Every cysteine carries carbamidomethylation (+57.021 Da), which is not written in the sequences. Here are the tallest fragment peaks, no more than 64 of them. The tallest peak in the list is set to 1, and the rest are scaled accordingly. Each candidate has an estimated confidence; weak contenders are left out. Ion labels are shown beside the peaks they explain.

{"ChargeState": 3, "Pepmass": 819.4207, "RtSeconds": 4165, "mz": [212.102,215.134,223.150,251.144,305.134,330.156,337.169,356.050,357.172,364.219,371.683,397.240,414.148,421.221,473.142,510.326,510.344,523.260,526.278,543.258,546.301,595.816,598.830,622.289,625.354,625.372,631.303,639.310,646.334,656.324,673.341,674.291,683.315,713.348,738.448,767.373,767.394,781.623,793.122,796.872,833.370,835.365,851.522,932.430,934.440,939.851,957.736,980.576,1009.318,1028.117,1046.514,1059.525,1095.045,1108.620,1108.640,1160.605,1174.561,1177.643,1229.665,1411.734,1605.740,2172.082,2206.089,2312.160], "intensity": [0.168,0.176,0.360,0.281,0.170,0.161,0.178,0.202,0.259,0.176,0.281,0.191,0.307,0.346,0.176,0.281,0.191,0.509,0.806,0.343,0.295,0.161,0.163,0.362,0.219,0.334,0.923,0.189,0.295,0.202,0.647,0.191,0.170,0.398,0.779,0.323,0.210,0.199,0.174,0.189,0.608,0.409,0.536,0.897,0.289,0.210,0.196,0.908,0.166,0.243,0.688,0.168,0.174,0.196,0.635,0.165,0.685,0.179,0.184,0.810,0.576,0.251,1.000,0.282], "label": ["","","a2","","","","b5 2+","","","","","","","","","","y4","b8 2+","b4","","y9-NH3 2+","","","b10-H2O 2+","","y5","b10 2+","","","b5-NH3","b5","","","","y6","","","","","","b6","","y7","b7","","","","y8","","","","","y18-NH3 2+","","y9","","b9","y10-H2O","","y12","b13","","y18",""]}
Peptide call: HIFQFCVLESSQEILDLIHK
Chance of being right: 99%
Elemental formula: C112H174N28O32S | Calculated mass: 2455.2570 Da | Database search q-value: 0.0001 | Protein match: TATA-binding protein-associated factor 172 (BTAF1, O14981) | Location: 566-585 | Protein's organism: Homo sapiens | Order not fixed by the main ion series: H1-I2, F3-Q4, L17-K20

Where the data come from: The sample was obtained from Homo sapiens. Sample details: strain: FreeStyle 293-F; material: cells; treatment: GIP (1-42); dose: 1 µM; time: 10 min. Digestion: trypsin.